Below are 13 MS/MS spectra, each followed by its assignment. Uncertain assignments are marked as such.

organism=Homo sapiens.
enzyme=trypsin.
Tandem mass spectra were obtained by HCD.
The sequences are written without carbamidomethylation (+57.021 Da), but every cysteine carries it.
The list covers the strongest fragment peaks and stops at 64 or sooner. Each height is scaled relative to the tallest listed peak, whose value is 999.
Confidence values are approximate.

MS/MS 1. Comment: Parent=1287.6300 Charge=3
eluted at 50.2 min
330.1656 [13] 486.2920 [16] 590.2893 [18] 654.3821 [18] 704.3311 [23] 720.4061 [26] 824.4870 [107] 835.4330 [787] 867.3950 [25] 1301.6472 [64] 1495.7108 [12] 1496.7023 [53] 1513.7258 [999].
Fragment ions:
y5: 590.2893
y6: 704.3311
y7: 867.3950
y12: 1513.7258
y12-18: 1495.7108
y12-17: 1496.7023
Leading candidate: MLEEIMKYEASILTHDSSIRYLQEIYNSNNQK
How sure: weak, 60%
Neutral mass: 3859.868 Da

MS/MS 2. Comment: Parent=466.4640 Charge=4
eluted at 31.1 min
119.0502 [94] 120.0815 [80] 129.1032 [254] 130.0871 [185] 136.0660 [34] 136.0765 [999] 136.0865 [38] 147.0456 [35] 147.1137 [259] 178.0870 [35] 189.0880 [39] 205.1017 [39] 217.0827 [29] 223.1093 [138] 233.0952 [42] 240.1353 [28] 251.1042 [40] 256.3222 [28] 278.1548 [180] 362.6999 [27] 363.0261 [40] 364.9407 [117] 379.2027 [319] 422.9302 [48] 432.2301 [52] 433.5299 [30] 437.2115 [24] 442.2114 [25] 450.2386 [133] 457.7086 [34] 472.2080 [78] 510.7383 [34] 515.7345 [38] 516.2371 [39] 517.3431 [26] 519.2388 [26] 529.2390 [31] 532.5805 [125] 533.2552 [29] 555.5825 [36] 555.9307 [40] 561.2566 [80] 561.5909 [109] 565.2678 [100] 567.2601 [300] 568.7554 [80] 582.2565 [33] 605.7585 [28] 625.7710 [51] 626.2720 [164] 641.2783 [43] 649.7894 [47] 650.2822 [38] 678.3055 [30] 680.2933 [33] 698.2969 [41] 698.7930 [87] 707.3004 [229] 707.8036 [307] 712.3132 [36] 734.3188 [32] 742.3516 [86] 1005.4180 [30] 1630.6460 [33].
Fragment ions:
y1: 147.1137
y2: 278.1548
y3: 379.2027
y4: 450.2386
y5: 565.2678
y6: 680.2933
y11^2: 678.3055
y12^2: 742.3516
y14^3: 567.2601
b2: 251.1042
b10^2: 649.7894
b10^3: 433.5299
b11^2: 707.3004
b13^3: 529.2390
y1-18: 129.1032
y1-17: 130.0871
y4-18: 432.2301
y10-17^2: 605.7585
b2-18: 233.0952
b10-17^2: 641.2783
b11-18^2: 698.2969
b11-17^2: 698.7930
a2: 223.1093
SE-28 internal: 189.0880
SE internal: 217.0827
imm F: 120.0815
imm Y: 136.0765
b11^2 iso1: 707.8036
Leading candidate: YSEKQERN[Deamidated]FDDATMK
How sure: moderate, 65%
Other contenders: YSEKQ[Deamidated]ERNFDDATMK (very weak, 35%)
The doubt is over which residue is modified.
Source protein: Calponin-2 (CNN2, Q99439) | Species: Homo sapiens | Neutral mass: 1861.827 Da

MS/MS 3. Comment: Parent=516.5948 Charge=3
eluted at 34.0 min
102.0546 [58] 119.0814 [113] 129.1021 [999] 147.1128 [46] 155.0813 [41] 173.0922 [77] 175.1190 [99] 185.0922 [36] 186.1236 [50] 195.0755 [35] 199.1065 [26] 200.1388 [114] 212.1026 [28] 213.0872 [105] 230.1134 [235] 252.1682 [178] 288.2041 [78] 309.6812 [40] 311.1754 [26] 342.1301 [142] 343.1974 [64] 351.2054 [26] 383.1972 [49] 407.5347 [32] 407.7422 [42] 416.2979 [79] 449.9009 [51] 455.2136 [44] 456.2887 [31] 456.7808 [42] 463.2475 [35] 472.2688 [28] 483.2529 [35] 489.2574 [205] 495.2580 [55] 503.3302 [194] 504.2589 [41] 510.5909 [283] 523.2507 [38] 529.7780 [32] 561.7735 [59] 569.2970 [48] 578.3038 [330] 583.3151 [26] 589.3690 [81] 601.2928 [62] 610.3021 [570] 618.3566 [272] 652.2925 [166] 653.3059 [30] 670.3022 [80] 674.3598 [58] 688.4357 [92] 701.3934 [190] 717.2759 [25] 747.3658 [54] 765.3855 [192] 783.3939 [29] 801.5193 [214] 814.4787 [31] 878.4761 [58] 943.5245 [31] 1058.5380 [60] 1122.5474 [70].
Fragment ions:
y1: 175.1190
y2: 288.2041
y3: 416.2979
y4: 503.3302
y4^2: 252.1682
y5: 618.3566
y5^2: 309.6812
y6: 765.3855
y6^2: 383.1972
y7: 878.4761
y8^2: 504.2589
y9: 1122.5474
y9^2: 561.7735
y10^2: 610.3021
y11^2: 674.3598
y11^3: 449.9009
b6: 670.3022
b7: 783.3939
y3-17^2: 200.1388
y6-64: 701.3934
y7-64: 814.4787
y8-64: 943.5245
y8-18^2: 495.2580
y9-64^2: 529.7780
y10-64^2: 578.3038
y10-18^2: 601.2928
b3-18: 311.1754
b5-18: 523.2507
b6-18: 652.2925
a1: 102.0546
a2: 173.0922
precursor-18^3: 510.5909
PD-28 internal: 185.0922
PD internal: 213.0872
PDE internal: 342.1301
PDEL internal: 455.2136
PDELM[Oxidation]D internal: 717.2759
Leading candidate: EAKPDELM[Oxidation]DSKLR
How sure: very strong, 99%
Modifications: oxidation on M8 | Intensity explained: 60% | Source protein: Vesicle-associated membrane protein-associated protein A (VAPA, Q9P0L0) | Species: Homo sapiens | Neutral mass: 1546.763 Da

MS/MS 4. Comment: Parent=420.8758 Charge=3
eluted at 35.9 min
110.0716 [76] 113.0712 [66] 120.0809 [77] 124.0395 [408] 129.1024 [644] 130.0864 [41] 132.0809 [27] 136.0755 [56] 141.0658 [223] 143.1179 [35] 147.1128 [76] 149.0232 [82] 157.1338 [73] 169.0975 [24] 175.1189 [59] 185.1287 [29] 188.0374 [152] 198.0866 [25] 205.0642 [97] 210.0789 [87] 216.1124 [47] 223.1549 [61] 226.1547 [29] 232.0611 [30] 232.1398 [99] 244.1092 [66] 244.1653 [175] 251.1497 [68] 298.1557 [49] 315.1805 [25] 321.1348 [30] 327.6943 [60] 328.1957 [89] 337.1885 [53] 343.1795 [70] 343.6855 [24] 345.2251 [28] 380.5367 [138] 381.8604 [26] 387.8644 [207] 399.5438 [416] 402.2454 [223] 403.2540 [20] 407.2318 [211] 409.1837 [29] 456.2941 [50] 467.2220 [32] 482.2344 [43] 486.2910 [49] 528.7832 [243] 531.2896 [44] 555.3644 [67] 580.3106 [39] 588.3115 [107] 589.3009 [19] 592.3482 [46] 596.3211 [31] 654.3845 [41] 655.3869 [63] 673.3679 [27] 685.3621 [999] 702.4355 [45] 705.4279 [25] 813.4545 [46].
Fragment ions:
y1: 175.1189
y2: 232.1398
y3: 345.2251
y4: 402.2454
y5: 531.2896
y6: 588.3115
y7: 685.3621
y8: 813.4545
y8^2: 407.2318
y10^2: 528.7832
b2: 205.0642
y3-17: 328.1957
b2-64: 141.0658
b3-64: 198.0866
precursor-64^3: 399.5438
Leading candidate: GM[Oxidation]GWKPGEGIGR
How sure: very strong, 99%
Modifications: oxidation on M2 | Intensity explained: 44% | Source protein: G-patch domain and KOW motifs-containing protein (GPKOW, Q92917) | Species: Homo sapiens | Neutral mass: 1259.606 Da

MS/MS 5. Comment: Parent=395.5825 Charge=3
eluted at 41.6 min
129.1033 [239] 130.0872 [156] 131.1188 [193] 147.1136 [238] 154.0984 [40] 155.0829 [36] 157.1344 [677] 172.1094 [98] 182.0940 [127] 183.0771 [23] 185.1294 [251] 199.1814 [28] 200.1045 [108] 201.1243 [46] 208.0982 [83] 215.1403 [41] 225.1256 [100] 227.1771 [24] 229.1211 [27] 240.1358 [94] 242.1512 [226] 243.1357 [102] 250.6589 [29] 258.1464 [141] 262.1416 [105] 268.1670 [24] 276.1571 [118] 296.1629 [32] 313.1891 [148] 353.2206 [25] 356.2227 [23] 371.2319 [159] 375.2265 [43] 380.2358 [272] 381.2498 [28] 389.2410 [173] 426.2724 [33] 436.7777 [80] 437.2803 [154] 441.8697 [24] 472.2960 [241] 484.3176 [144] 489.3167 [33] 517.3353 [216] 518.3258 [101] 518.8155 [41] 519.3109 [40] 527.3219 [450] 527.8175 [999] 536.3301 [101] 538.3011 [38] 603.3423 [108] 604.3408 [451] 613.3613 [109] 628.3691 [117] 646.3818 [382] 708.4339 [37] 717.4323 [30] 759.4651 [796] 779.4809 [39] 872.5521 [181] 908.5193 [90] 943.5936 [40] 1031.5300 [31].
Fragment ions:
y1: 147.1136
y2: 276.1571
y3: 389.2410
y4: 517.3353
y5: 646.3818
y6: 759.4651
y6^2: 380.2358
y7: 872.5521
y7^2: 436.7777
y8: 943.5936
y8^2: 472.2960
y9^2: 536.3301
b2: 242.1512
b3: 313.1891
b4: 426.2724
y1-18: 129.1033
y1-17: 130.0872
y2-18: 258.1464
y3-18: 371.2319
y4-17^2: 250.6589
y5-18: 628.3691
y9-18^2: 527.3219
y9-17^2: 527.8175
b2-17: 225.1256
b3-17: 296.1629
b7-17: 779.4809
AI-28 internal: 157.1344
QA-28 internal: 172.1094
AI internal: 185.1294
IL-28 internal: 199.1814
QA internal: 200.1045
LE-28 internal: 215.1403
IL internal: 227.1771
LE internal: 243.1357
ILE internal: 356.2227
ILEK internal: 484.3176
Leading candidate: IQAILEKLEK
How sure: very strong, 99%
Modifications: none | Intensity explained: 77% | Source protein: BAG family molecular chaperone regulator 4 (BAG4, O95429) | Species: Homo sapiens | Neutral mass: 1183.726 Da

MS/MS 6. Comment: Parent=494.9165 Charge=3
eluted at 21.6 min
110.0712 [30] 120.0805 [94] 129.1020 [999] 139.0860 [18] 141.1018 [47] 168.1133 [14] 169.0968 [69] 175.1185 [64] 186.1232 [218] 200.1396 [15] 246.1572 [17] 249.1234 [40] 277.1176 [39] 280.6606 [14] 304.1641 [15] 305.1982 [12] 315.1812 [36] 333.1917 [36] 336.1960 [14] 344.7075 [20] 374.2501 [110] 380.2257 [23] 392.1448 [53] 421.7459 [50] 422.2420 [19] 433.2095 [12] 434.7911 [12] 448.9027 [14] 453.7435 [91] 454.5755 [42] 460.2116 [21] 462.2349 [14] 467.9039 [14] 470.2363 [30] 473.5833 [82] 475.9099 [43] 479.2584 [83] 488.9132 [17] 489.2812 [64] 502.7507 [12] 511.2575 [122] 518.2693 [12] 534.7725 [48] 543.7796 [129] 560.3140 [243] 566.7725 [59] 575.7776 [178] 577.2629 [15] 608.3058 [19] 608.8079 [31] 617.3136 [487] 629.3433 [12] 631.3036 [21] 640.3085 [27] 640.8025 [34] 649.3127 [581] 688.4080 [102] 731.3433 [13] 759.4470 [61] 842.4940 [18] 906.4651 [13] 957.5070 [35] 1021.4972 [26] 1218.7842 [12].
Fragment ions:
y1: 175.1185
y2: 246.1572
y3: 374.2501
y4: 489.2812
y5: 560.3140
y5^2: 280.6606
y6: 688.4080
y6^2: 344.7075
y7: 759.4470
y7^2: 380.2257
y8^2: 453.7435
y9^2: 511.2575
y10^2: 575.7776
y11^2: 649.3127
y11^3: 433.2095
y12^3: 475.9099
b2: 186.1232
b3: 333.1917
b4: 462.2349
b5: 577.2629
y6-17^2: 336.1960
y8-64^2: 421.7459
y9-64: 957.5070
y9-64^2: 479.2584
y10-64^2: 543.7796
y10-18^2: 566.7725
y11-64^2: 617.3136
y11-18^2: 640.3085
y11-17^2: 640.8025
b2-18: 168.1133
b2-17: 169.0968
b3-18: 315.1812
a3: 305.1982
precursor-64^3: 473.5833
precursor-18^3: 488.9132
AK internal: 200.1396
FE-28 internal: 249.1234
FE internal: 277.1176
FED internal: 392.1448
imm F: 120.0805
Leading candidate: GKFEDM[Oxidation]AKADKAR
How sure: very strong, 99%
Modifications: oxidation on M6 | Intensity explained: 70% | Source protein: High mobility group protein B1 (HMGB1, P09429) | Species: Homo sapiens | Neutral mass: 1481.728 Da

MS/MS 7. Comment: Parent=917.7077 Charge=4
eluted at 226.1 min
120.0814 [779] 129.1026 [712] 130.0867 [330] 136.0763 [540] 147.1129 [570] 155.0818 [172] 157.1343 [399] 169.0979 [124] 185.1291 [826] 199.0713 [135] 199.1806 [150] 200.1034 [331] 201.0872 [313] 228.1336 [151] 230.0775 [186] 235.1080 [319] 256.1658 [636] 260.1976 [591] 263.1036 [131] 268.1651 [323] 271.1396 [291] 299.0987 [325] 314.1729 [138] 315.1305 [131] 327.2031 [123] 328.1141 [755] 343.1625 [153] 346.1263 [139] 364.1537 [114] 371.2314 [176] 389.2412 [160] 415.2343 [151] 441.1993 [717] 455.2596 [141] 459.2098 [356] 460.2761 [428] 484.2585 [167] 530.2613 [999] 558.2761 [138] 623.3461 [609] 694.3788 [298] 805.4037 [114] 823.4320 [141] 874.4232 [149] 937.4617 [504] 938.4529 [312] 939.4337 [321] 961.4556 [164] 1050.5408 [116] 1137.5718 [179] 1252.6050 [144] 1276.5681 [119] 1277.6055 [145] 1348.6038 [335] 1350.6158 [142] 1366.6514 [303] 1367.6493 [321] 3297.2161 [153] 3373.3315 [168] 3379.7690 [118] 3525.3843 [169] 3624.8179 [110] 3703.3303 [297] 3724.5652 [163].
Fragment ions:
y1: 147.1129
y2: 260.1976
y3: 389.2412
y4: 460.2761
y5: 623.3461
y6: 694.3788
y8: 937.4617
y9: 1050.5408
y10: 1137.5718
y11: 1252.6050
y12: 1366.6514
b2: 185.1291
b3: 256.1658
b4: 327.2031
b5: 455.2596
b13: 1348.6038
b18^2: 939.4337
y1-18: 129.1026
y1-17: 130.0867
y3-18: 371.2314
y7-17: 805.4037
a2: 157.1343
PG internal: 155.0818
AQ internal: 200.1034
AE internal: 201.0872
IN internal: 228.1336
ND internal: 230.0775
AY internal: 235.1080
FD internal: 263.1036
PGL internal: 268.1651
AAQ internal: 271.1396
DVV internal: 314.1729
QAD internal: 315.1305
IND internal: 343.1625
YAE internal: 364.1537
PGLF internal: 415.2343
PGLFD internal: 530.2613
imm F: 120.0814
imm Y: 136.0763
y12 iso1: 1367.6493
Leading candidate: LAAAQADM[Oxidation]ESSKEPGLFDVVIINDSLDQAYAELK
How sure: very strong, 99%
Modifications: oxidation on M8 | Intensity explained: 72% | Source protein: Guanylate kinase (GUK1, Q16774) | Species: Homo sapiens | Neutral mass: 3666.802 Da

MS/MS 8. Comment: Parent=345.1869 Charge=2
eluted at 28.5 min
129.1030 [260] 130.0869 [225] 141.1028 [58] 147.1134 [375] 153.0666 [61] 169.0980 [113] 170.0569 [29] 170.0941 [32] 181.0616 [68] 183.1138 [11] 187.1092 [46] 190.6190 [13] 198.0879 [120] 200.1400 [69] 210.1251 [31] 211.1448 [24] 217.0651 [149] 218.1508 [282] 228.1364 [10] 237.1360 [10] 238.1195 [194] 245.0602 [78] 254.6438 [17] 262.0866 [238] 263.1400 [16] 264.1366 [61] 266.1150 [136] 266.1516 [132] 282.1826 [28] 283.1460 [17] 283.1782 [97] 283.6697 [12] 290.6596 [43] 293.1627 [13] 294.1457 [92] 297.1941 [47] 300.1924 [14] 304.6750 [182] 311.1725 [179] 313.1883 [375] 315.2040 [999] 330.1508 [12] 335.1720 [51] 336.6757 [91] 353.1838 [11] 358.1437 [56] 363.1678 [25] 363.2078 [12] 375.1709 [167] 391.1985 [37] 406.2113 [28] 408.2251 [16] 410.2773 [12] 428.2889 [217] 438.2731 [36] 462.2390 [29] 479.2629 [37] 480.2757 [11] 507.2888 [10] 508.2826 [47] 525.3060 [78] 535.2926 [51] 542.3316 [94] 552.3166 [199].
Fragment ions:
y1: 147.1134
y2: 218.1508
y3: 315.2040
y4: 428.2889
y5: 542.3316
b2: 262.0866
b3: 375.1709
y1-18: 129.1030
y1-17: 130.0869
y2-18: 200.1400
y3-18: 297.1941
y4-18: 410.2773
y5-17: 525.3060
b2-64: 198.0879
b2-17: 245.0602
b3-64: 311.1725
b3-17: 358.1437
b4-64: 408.2251
b5-64: 479.2629
precursor-64^2: 313.1883
precursor-17^2: 336.6757
PA-28 internal: 141.1028
PA internal: 169.0980
LP internal: 211.1448
NL internal: 228.1364
LPA internal: 282.1826
Leading candidate: M[Oxidation]NLPAK
How sure: very strong, 99%
Modifications: oxidation on M1 | Intensity explained: 68% | Neutral mass: 688.359 Da

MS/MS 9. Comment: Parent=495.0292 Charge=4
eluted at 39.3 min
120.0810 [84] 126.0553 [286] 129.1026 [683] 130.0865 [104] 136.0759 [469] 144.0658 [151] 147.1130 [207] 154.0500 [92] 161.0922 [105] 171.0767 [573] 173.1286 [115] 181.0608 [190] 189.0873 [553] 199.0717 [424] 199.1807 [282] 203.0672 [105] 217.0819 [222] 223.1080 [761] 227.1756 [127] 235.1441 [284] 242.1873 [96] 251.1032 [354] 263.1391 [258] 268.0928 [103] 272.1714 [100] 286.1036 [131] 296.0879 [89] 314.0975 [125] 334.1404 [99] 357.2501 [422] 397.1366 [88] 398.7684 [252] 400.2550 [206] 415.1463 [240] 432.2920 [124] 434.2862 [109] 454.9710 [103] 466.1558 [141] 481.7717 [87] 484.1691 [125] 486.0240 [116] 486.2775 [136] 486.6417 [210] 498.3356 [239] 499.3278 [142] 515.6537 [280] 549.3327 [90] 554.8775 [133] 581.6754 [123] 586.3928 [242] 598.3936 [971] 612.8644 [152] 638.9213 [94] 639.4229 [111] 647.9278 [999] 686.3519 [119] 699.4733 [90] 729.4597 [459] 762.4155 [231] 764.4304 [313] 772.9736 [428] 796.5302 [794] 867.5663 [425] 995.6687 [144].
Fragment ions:
y1: 147.1130
y3: 357.2501
y5: 586.3928
y6: 699.4733
y7: 796.5302
y7^2: 398.7684
y8: 867.5663
y8^2: 434.2862
y9: 995.6687
y9^2: 498.3356
y10^2: 554.8775
y11^2: 598.3936
y12^2: 647.9278
y12^3: 432.2920
y13^2: 729.4597
y13^3: 486.6417
y14^2: 772.9736
y14^3: 515.6537
y15^3: 549.3327
b2: 217.0819
y1-18: 129.1026
y1-17: 130.0865
y2-18: 242.1873
y12-18^2: 638.9213
b2-18: 199.0717
b3-18: 314.0975
b4-18: 415.1463
a2: 189.0873
SD internal: 203.0672
SY-28 internal: 223.1080
YV-28 internal: 235.1441
SY internal: 251.1032
YV internal: 263.1391
SLKA internal: 400.2550
imm Y: 136.0759
y12-18^2 iso1: 639.4229
Leading candidate: ESDTSYVSLKAPLTKPLK
How sure: very strong, 99%
Modifications: none | Intensity explained: 73% | Source protein: C-reactive protein (CRP, P02741) | Species: Homo sapiens | Neutral mass: 1976.088 Da

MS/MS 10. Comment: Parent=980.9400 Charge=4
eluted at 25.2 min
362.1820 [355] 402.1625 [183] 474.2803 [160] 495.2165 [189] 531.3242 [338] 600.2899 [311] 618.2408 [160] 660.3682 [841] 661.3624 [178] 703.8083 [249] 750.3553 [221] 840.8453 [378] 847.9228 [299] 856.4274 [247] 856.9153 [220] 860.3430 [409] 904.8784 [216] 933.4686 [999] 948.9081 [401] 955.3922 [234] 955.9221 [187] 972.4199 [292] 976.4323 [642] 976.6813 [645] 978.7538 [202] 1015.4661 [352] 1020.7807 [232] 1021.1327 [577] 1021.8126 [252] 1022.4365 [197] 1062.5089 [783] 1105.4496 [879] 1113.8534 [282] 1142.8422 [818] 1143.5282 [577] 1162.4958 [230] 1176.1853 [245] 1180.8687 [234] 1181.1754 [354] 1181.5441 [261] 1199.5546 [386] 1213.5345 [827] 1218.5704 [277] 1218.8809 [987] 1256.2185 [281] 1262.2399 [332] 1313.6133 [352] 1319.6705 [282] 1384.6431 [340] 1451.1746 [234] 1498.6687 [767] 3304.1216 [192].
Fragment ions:
y4: 531.3242
y5: 660.3682
y8: 933.4686
y9: 1062.5089
y10: 1199.5546
y10^2: 600.2899
y11: 1313.6133
y12: 1384.6431
y13: 1498.6687
y31^3: 1180.8687
b4: 495.2165
b7: 860.3430
b11^2: 703.8083
b15^2: 904.8784
b16^2: 955.3922
b19^2: 1105.4496
y10-18: 1181.5441
b3-18: 362.1820
precursor-17^4: 976.4323
QSAD internal: 402.1625
precursor-17^4 iso1: 976.6813
Leading candidate: HEIDSYDDRFQSADETGQDLVNANHEASDEVREK at M+1
How sure: strong, 85%
Modifications: none | Intensity explained: 48% | Source protein: Spectrin alpha chain, erythrocytic 1 (SPTA1, P02549) | Species: Homo sapiens | Neutral mass: 3919.731 Da (M+1 peak)

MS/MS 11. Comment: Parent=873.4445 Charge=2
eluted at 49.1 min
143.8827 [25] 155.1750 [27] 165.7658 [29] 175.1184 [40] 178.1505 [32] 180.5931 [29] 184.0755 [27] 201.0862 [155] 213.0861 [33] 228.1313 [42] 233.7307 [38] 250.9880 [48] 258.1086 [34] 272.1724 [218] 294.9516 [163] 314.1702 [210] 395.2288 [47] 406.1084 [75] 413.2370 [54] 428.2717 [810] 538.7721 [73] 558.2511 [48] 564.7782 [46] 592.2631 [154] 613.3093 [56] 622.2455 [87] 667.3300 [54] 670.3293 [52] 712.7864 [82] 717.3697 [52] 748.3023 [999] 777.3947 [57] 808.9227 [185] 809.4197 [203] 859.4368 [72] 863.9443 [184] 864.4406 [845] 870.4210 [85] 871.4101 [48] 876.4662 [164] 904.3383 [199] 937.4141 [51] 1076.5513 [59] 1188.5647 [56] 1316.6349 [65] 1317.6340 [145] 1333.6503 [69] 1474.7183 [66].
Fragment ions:
y1: 175.1184
y2: 272.1724
y3: 428.2717
y6: 777.3947
y7: 876.4662
y9: 1076.5513
y9^2: 538.7721
y11: 1333.6503
y11^2: 667.3300
y14^2: 808.9227
b2: 201.0862
b3: 314.1702
b4: 413.2370
b6: 670.3293
b8: 870.4210
b13: 1474.7183
y5-17: 613.3093
y7-17: 859.4368
y10-17: 1188.5647
y11-17: 1316.6349
b4-18: 395.2288
precursor-18^2: 864.4406
VQ internal: 228.1313
QQ[Deamidated] internal: 258.1086
y14^2 iso1: 809.4197
Leading candidate: EALVQQ[Deamidated]AEVFSDRPR
How sure: very strong, 98%
Modifications: deamidation on Q6 | Intensity explained: 59% | Source protein: Cytochrome P450 2U1 (CYP2U1, Q7Z449) | Species: Homo sapiens | Neutral mass: 1744.874 Da

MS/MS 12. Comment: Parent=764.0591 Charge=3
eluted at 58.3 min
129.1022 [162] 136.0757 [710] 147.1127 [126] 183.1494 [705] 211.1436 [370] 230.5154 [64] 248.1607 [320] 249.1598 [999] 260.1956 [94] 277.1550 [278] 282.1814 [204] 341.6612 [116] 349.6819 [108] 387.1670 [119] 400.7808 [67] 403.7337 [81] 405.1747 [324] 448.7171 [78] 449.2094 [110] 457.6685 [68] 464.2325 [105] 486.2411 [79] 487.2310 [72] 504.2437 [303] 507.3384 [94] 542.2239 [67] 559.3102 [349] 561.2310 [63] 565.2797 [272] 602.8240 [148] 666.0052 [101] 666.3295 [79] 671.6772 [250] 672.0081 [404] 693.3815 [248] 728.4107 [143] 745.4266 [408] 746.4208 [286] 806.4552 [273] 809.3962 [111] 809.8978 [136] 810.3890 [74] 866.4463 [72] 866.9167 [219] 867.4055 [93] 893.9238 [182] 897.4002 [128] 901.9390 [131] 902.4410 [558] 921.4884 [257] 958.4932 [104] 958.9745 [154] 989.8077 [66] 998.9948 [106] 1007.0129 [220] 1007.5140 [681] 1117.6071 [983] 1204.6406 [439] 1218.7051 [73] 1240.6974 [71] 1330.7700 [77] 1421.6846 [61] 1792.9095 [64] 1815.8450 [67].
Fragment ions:
y1: 147.1127
y2: 248.1607
y4: 464.2325
y5: 565.2797
y6: 693.3815
y7: 806.4552
y7^2: 403.7337
y8: 921.4884
y10: 1117.6071
y10^2: 559.3102
y11: 1204.6406
y11^2: 602.8240
y15^2: 809.8978
y16^2: 866.9167
y17^2: 902.4410
y18^2: 958.9745
y19^2: 1007.5140
y19^3: 672.0081
b2: 277.1550
y1-18: 129.1022
y17-17^2: 893.9238
y19-17^2: 998.9948
a2: 249.1598
PI-28 internal: 183.1494
PI internal: 211.1436
PIA internal: 282.1814
imm Y: 136.0757
Leading candidate: LYPIANGN[Deamidated]NQSPVDIKTSETK
How sure: very weak, 30%
Other contenders: LYPIANGNN[Deamidated]QSPVDIKTSETK (very weak, 30%); LYPIAN[Deamidated]GNNQSPVDIKTSETK (very weak, 20%); LYPIANGNNQ[Deamidated]SPVDIKTSETK (very weak, 15%)
The doubt is over which residue is modified.
Source protein: Carbonic anhydrase 1 (CA1, P00915) | Species: Homo sapiens | Neutral mass: 2289.155 Da

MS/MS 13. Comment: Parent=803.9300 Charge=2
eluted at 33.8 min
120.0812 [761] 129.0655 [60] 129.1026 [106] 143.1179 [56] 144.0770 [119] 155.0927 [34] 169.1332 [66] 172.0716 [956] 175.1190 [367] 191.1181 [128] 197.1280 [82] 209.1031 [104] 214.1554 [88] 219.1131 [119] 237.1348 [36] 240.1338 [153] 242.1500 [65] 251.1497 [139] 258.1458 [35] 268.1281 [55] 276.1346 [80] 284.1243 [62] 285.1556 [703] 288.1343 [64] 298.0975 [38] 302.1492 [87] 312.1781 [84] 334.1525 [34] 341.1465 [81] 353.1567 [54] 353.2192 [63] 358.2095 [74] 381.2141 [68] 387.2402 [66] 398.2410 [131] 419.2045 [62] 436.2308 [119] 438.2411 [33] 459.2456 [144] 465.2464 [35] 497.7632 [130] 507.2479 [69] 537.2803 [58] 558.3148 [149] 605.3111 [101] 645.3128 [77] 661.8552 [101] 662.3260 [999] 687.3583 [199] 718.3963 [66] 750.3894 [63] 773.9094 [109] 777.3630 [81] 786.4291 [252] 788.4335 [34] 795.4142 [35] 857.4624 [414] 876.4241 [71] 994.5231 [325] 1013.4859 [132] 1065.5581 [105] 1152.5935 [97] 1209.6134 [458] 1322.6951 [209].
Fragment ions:
y1: 175.1190
y2: 312.1781
y3: 459.2456
y4: 558.3148
y5: 687.3583
y6: 786.4291
y7: 857.4624
y8: 994.5231
y8^2: 497.7632
y9: 1065.5581
y10: 1152.5935
y11: 1209.6134
y11^2: 605.3111
y12: 1322.6951
y12^2: 661.8552
y13^2: 718.3963
b1: 172.0716
b2: 285.1556
b3: 398.2410
b7: 750.3894
b2-17: 268.1281
b3-17: 381.2141
a1: 144.0770
precursor-17^2: 795.4142
AH internal: 209.1031
LGS-18 internal: 240.1338
LGS internal: 258.1458
GSAH internal: 353.1567
imm F: 120.0812
Leading candidate: [Carbamyl]-QLLGSAHAVEVFHR
How sure: very strong, 99%
Modifications: carbamylation on the N-terminus | Intensity explained: 65% | Source protein: Spectrin alpha chain, erythrocytic 1 (SPTA1, P02549) | Species: Homo sapiens | Neutral mass: 1605.845 Da